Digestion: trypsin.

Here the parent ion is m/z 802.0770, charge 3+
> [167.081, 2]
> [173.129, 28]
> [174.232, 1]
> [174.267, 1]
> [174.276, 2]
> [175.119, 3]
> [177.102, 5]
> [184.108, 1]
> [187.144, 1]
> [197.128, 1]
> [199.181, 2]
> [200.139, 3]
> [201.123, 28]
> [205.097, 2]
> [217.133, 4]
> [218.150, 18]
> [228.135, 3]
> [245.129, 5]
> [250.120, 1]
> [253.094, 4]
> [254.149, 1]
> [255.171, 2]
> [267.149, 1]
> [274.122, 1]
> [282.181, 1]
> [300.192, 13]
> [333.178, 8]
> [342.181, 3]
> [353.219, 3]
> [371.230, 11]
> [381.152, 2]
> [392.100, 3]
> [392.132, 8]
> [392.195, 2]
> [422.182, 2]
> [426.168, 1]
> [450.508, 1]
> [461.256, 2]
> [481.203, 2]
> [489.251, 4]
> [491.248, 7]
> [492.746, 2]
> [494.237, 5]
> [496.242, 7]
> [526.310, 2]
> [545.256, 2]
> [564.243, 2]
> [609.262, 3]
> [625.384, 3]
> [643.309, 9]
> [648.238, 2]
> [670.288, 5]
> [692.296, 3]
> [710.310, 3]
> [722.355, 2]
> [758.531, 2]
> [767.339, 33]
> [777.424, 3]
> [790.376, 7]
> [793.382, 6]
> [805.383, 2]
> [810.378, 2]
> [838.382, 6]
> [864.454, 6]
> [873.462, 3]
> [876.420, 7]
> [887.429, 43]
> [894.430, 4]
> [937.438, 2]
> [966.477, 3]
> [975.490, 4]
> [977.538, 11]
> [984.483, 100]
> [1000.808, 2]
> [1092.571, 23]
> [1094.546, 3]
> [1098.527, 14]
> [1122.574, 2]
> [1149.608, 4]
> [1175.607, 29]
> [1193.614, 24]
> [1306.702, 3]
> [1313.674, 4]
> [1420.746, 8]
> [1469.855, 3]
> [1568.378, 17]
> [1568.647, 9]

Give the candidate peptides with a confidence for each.
SLVAIGAHDLDTLNPPFFYDAK (99%)

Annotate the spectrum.
984.483 [y_8], 887.429 [y_7], 767.339 [int PPFFYD], 1175.607 [b_12-H2O], 201.123 [b_2], 173.129 [a_2], 1193.614 [b_12], 1092.571 [b_11], 218.150 [y_2], 1098.527 [y_9], 300.192 [b_3], 977.538 [b_10], 371.230 [b_4], 643.309 [y_5], 1420.746 [b_14], 333.178 [y_3], 790.376 [y_6], 496.242 [y_4], 864.454 [b_9], 245.129 [int PF], 670.288 [int PFFYD], 253.094 [int HD], 217.133 [int PF-CO], 489.251 [int PPFF], 966.477 [y_8-H2O], 228.135 [int LN], 353.219 [b_4-H2O], 342.181 [int PPF], 200.139 [y_2-H2O], 1306.702 [b_13], 492.746 [y_8²⁺], 481.203 [int HDLD], 392.195 [int PFF], 381.152 [int GAHD], 282.181 [b_3-H2O], 426.168 [int FYD]

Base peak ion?
That peak, m/z 984.483, is y_8: the last 8 residues (PPFFYDAK), charge 1+.

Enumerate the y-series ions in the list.
y2, y3, y4, y5, y6, y7, y8 and y9.

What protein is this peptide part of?
Phenylalanine--tRNA ligase beta subunit (A0A3Q0KJB0), residues 154 to 175.

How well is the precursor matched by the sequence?
The theoretical m/z is 802.0776, which gives an error of -0.8 ppm.